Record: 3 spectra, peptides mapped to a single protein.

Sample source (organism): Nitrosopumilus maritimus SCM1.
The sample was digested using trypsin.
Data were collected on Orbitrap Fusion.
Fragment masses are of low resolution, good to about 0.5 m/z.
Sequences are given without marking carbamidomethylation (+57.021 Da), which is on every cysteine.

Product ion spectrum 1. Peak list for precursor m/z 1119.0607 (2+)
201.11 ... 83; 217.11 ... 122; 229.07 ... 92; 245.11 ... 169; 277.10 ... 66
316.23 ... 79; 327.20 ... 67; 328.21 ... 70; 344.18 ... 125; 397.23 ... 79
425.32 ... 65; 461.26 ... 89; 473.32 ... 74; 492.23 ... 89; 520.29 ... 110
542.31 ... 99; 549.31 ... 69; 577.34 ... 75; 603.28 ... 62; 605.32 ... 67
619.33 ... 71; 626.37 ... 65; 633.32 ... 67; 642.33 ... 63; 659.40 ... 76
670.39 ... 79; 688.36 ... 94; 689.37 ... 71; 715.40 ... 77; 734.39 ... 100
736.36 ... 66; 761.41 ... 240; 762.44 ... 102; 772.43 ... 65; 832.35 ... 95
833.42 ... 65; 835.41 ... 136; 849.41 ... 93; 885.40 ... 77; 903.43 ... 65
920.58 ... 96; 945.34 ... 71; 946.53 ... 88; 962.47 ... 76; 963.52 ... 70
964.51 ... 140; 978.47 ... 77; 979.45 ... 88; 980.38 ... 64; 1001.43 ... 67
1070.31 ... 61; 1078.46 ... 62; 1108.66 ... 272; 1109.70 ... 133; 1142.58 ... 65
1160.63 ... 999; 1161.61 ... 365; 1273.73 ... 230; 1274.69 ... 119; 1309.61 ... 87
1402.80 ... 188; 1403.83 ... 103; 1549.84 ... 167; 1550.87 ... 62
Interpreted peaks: y4 (520.29) | y5 +V (619.33) | y6 +D (734.39) | y7 +D (849.41) | y8 +I (962.47) | y10 +PT (1160.63) | y11 +I (1273.73) | y12 +E (1402.80) | y13 +F (1549.84) | b2 +MI (245.11) | b3 +V (344.18) | b4 +E (473.32) | b6 +SQ (688.36) | b7 +F (835.41) | b8 +E (964.51) | y7-NH3 (832.35) | y10-H2O (1142.58) | b3-NH3 (327.20) | b5-H2O (542.31) | b6-H2O (670.39) | b8-H2O (946.53) | a2 (217.11) | a3 (316.23) | y7-NH3 iso1 (833.42) | y10 iso1 (1161.61) | y11 iso1 (1274.69) | y12 iso1 (1403.83) | y13 iso1 (1550.87)
Assignment: MIVESQFEIPTIDDVMIEK, probability 99%

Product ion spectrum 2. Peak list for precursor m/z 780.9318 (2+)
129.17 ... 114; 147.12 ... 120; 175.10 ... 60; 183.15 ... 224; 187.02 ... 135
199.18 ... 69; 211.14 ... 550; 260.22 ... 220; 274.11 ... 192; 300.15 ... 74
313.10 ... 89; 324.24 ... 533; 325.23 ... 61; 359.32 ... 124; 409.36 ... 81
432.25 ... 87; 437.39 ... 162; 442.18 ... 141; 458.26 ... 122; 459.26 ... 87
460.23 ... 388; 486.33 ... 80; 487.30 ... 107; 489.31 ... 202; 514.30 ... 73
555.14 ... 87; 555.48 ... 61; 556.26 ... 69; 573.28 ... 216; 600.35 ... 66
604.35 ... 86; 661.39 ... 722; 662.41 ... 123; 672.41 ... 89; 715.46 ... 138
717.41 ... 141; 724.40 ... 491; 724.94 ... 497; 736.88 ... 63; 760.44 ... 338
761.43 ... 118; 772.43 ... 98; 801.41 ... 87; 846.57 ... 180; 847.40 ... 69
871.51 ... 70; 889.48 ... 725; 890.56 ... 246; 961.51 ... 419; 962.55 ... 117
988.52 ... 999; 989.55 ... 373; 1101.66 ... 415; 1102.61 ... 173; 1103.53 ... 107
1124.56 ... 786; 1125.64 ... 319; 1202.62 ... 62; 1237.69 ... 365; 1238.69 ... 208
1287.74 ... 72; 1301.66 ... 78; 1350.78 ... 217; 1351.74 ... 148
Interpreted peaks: y1 +K (147.12) | y2 +L (260.22) | y3 +V (359.32) | y4 +V (458.26) | y5 +D (573.28) | y7 +GS (717.41) | y8 +E (846.57) | y9 +D (961.51) | y10 +Y (1124.56) | y11 +L (1237.69) | y12 +L (1350.78) | y13^2 +P (724.40) | b2 +IP (211.14) | b3 +L (324.24) | b4 +L (437.39) | b5 +Y (600.35) | b6 +D (715.46) | b9 +EGS (988.52) | b11 +DV (1202.62) | b12 +V (1301.66) | y1-H2O (129.17) | y5-H2O (555.48) | a2 (183.15) | a4 (409.36) | y8 iso1 (847.40) | y9 iso1 (962.55) | b9 iso1 (989.55) | y10 iso1 (1125.64) | y11 iso1 (1238.69) | y12 iso1 (1351.74)
Assignment: IPLLYDEGSDVVLK, probability 99%

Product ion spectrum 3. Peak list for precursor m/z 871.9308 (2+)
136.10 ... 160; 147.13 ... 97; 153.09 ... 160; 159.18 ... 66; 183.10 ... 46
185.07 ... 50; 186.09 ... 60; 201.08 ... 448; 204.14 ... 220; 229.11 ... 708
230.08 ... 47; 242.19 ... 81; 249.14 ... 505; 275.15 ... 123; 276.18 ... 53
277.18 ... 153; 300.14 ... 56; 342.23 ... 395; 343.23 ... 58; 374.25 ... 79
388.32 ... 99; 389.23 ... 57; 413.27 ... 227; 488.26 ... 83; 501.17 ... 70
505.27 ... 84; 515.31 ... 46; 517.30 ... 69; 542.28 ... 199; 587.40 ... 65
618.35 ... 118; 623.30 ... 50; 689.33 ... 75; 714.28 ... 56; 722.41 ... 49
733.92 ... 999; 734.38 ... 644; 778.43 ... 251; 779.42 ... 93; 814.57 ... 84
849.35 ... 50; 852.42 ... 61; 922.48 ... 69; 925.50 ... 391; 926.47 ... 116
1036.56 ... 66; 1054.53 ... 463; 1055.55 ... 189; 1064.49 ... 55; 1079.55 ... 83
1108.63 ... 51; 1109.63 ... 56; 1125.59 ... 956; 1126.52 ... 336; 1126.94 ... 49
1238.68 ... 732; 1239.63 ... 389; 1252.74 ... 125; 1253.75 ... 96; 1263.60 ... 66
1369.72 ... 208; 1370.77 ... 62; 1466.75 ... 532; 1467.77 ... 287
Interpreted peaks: y1 +K (147.13) | y2 +G (204.14) | y3 +A (275.15) | y4 +L (388.32) | y5 +E (517.30) | y7 +CT (778.43) | y8 +F (925.50) | y9 +E (1054.53) | y10 +A (1125.59) | y11 +I (1238.68) | y12 +M (1369.72) | y13 +P (1466.75) | y13^2 (733.92) | b2 +YI (277.18) | b3 +P (374.25) | b4 +M (505.27) | b6 +IA (689.33) | y2-H2O (186.09) | y9-H2O (1036.56) | b4-NH3 (488.26) | a2 (249.14) | y6 or b5 (618.35) | y7 iso1 (779.42) | y8 iso1 (926.47) | y9 iso1 (1055.55) | y10 iso1 (1126.52) | y11 iso1 (1239.63) | y12 iso1 (1370.77) | y13 iso1 (1467.77)
Assignment: YIPMIAEFCTELAGK, probability 99%

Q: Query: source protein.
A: Type 2 DNA topoisomerase 6 subunit B (top6B, A9A3P2).

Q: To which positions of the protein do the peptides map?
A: MIVESQFEIPTIDDVMIEK (245-263), IPLLYDEGSDVVLK (483-496), YIPMIAEFCTELAGK (579-593).

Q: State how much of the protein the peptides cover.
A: 48 of 626 residues, which is 8%.